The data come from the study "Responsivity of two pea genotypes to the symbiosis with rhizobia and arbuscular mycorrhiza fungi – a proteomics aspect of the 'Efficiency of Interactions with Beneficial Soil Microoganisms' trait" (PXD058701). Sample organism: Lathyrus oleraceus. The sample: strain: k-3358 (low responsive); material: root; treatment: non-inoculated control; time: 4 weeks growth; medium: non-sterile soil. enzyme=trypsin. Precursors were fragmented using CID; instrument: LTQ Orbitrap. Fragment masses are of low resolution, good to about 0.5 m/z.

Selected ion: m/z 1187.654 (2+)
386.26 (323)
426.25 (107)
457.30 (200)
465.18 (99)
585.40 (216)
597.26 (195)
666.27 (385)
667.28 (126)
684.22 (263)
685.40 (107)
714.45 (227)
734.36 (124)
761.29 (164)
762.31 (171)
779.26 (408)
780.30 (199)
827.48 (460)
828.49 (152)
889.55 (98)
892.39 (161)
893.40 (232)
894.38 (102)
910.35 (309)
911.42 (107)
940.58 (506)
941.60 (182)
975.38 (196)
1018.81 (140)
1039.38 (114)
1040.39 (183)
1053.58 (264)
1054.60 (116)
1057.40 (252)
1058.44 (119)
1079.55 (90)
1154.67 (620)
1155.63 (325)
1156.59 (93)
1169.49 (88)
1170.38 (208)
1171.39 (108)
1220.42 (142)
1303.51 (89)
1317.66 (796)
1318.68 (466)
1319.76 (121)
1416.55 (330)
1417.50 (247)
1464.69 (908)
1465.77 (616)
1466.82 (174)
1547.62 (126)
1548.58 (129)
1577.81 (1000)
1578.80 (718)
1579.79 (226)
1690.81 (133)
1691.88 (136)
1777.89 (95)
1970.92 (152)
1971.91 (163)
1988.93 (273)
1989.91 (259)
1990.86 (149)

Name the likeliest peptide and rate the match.
[-17.0265]-QNLSGNSILFYTIILEKAPAAK
Confidence: firm, 99%

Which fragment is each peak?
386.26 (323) y(4)
426.25 (107) b(4)
457.30 (200) y(5)
465.18 (99) b(5)-H2O
585.40 (216) y(6)
597.26 (195) b(6)
666.27 (385) b(7)-H2O
667.28 (126) none
684.22 (263) b(7)
685.40 (107) b(7)+i
714.45 (227) y(7)
734.36 (124) none
761.29 (164) none
762.31 (171) none
779.26 (408) b(8)-H2O
780.30 (199) none
827.48 (460) y(8)
828.49 (152) y(8)+i
889.55 (98) y(16)(2+)
892.39 (161) b(9)-H2O
893.40 (232) b(9)-NH3
894.38 (102) b(9)-NH3+i
910.35 (309) b(9)
911.42 (107) b(9)+i
940.58 (506) y(9)
941.60 (182) y(9)+i
975.38 (196) y(18)(2+)
1018.81 (140) y(19)(2+)
1039.38 (114) b(10)-H2O
1040.39 (183) b(10)-NH3
1053.58 (264) y(10)
1054.60 (116) y(10)+i
1057.40 (252) b(10)
1058.44 (119) b(10)+i
1079.55 (90) none
1154.67 (620) y(11)
1155.63 (325) y(11)+i
1156.59 (93) none
1169.49 (88) none
1170.38 (208) none
1171.39 (108) none
1220.42 (142) b(11)
1303.51 (89) b(12)-H2O
1317.66 (796) y(12)
1318.68 (466) y(12)+i
1319.76 (121) none
1416.55 (330) b(13)-H2O
1417.50 (247) b(13)-H2O+i
1464.69 (908) y(13)
1465.77 (616) y(13)+i
1466.82 (174) none
1547.62 (126) b(14)
1548.58 (129) b(14)+i
1577.81 (1000) y(14)
1578.80 (718) y(14)+i
1579.79 (226) none
1690.81 (133) y(15)
1691.88 (136) y(15)+i
1777.89 (95) y(16)
1970.92 (152) b(18)-H2O
1971.91 (163) b(18)-H2O+i
1988.93 (273) b(18)
1989.91 (259) b(18)+i
1990.86 (149) none

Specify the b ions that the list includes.
b4, b6, b7, b9, b10, b11, b14 and b18.

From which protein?
Leghemoglobin Lb5-10 (O48668, Pisum sativum), residues 20 to 41; the same sequence is also encoded elsewhere (other genes: 1).

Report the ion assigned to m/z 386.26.
The ion y(4) accounts for m/z 386.26: the last 4 residues (PAAK), charge 1+.

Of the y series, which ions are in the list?
y4, y5, y6, y7, y8, y9, y10, y11, y12, y13, y14, y15, y16, y18 and y19.